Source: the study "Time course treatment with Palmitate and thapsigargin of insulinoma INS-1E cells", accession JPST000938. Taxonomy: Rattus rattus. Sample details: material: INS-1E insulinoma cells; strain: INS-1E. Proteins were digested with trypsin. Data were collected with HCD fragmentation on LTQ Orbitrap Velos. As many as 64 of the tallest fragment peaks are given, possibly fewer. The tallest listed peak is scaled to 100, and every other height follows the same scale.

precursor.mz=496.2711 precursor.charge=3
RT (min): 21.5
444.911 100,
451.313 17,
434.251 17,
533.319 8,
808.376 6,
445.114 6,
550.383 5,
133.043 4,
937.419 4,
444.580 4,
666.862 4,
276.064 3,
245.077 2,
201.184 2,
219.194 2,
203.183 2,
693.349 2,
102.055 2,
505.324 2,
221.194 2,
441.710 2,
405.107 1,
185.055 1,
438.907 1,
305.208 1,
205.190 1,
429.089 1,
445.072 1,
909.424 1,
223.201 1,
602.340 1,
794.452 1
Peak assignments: imm E (102.055), imm C(cam) (133.043), tag ion (305.208), C[+57.0215]DE internal (405.107), b1 (434.251), y1 (451.313), a2 (505.324), b2 (533.319), y2 (550.383), b3 (693.349), y4 (794.452), b4 (808.376), a5 (909.424), b5 (937.419)
Putative peptide: [+304.2054]-EVC[+57.0215]DEVK[+304.2054]
Assignment confidence: 99%
Also possible: n/a
Calculated mass: 1485.7959 Da
Mass error: -2.9 ppm
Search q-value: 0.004
Protein match: Serine hydroxymethyltransferase (Shmt2, A6HQW0)
Location: 239-245
Residues whose order the peaks leave open: none